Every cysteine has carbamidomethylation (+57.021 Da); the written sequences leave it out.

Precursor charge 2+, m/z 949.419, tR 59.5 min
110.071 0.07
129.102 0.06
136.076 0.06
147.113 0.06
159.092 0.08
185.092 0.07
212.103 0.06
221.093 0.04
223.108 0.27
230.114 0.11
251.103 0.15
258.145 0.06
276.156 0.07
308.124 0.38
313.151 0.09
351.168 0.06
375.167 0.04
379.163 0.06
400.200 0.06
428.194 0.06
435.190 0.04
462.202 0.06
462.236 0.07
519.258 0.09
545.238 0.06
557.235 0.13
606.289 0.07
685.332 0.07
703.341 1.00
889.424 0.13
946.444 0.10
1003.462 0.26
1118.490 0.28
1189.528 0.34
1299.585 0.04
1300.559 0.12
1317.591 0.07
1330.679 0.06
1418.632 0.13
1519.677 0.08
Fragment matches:
y(1): 147.11
y(2): 276.16
y(3): 462.24
y(4): 519.26
y(5): 606.29
y(6): 703.34
y(7): 889.42
y(8): 946.44
y(9): 1003.46
y(10): 1118.49
y(11): 1189.53
y(12): 1317.59
y(13): 1418.63
y(14): 1519.68
b(2): 251.10
b(3): 308.12
b(4): 379.16
y(1)-H2O: 129.10
y(2)-H2O: 258.15
y(6)-H2O: 685.33
y(12)-H2O: 1299.59
y(12)-NH3: 1300.56
b(5)-H2O: 462.20
a(2): 223.11
a(4): 351.17
internal PS: 185.09
internal TQ-H2O: 212.10
internal YG: 221.09
internal TQ: 230.11
internal GWPS: 428.19
internal PSGWE: 557.24
immonium Y: 136.08
immonium W: 159.09
Match: SYGATTQAN[Deamidated]GGWPSGWEK
Match probability: 99%
Also possible: none close
PTMs: deamidation on N9
Intensity explained: 92%
From protein: Vesicular glutamate transporter 2 (SLC17A6, Q9P2U8)
Organism: Homo sapiens
Precursor neutral mass: 1896.823 Da
Order not fixed by the main ion series: S1-Y2

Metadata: Source organism: Homo sapiens. The sample: clinical group: histologically normal; time: adult; material: frontal cortex; extract: basic reversed-phase peptide fractionation; method: basic reversed-phase fractionation, LTQ Orbitrap Elite; fraction: 06. Enzyme used for proteolysis: trypsin. Dissociation method: HCD.